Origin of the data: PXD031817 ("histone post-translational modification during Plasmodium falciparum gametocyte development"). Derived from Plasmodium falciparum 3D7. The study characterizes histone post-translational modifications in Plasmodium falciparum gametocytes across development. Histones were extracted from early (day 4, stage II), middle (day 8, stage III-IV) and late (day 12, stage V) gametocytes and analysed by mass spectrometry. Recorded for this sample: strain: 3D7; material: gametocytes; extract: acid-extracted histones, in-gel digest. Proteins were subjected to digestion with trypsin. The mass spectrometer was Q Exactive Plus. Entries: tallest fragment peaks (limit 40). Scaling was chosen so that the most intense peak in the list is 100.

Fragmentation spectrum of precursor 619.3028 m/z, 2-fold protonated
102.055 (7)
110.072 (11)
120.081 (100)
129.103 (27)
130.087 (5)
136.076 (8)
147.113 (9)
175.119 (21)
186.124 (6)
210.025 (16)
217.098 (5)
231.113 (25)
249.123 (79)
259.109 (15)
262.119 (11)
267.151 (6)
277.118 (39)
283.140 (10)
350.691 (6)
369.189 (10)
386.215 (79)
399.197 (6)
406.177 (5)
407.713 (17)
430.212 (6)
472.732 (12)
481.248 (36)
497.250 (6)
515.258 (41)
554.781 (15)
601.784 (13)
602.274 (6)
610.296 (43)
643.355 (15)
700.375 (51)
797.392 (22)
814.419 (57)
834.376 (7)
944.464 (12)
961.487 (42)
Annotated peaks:
a1+ 102.055
imm. F 120.081
y1+ 175.119
internal-GK 186.124
a2+ 249.123
b2-H2O+ 259.109
internal-FN 262.119
b2+ 277.118
y6++ 350.691
y3-NH3+ 369.189
y3+ 386.215
y7-NH3++ 399.197
b3-H2O+ 406.177
y7++ 407.713
y8-NH3++ 472.732
y8++ 481.248
y4-H2O+ 497.250
y4+ 515.258
y9++ 554.781
parent-H2O++ 610.296
y5+ 643.355
y6+ 700.375
y7-NH3+ 797.392
y7+ 814.419
b7-H2O+ 834.376
y8-NH3+ 944.464
y8+ 961.487
Matches:
1) EFFNGKEPNR (high, 99%)
Mass error: +1.9 ppm
Intensity explained: 84%
Stretches of unproven order: P8-N9